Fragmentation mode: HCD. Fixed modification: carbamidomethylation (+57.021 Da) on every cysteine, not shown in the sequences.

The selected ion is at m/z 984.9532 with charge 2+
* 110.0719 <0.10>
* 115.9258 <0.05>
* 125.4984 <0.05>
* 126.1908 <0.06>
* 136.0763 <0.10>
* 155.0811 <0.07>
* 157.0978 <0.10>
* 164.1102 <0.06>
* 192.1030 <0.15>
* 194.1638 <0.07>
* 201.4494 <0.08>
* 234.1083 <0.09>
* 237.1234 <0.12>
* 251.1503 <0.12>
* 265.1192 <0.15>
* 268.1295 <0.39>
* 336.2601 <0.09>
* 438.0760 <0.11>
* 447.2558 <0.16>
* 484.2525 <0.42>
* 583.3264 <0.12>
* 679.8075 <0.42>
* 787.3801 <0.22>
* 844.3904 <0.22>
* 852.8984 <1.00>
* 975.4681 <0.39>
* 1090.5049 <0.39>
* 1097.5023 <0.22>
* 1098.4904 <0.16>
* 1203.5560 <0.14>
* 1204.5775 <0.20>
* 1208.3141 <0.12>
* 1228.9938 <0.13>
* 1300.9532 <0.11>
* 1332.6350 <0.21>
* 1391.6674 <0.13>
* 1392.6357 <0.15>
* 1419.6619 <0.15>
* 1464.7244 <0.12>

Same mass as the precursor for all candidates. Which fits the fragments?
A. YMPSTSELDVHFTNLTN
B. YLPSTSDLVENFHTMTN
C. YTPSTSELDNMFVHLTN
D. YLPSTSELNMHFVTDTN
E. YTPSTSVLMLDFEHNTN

Candidate C, YTPSTSELDNMFVHLTN. Matched b and y ions by option: 1 for A, 1 for B, 9 for C, 1 for D and 5 for E.

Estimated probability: 99%
Explained peaks:
H immonium 110.0719
Y immonium 136.0763
y2 234.1083
a2 237.1234
internal HL 251.1503
b2 265.1192
y4 484.2525
y5 583.3264
y7-17 844.3904
y15^2 852.8984
y8 975.4681
y9 1090.5049
y11 1332.6350
y12 1419.6619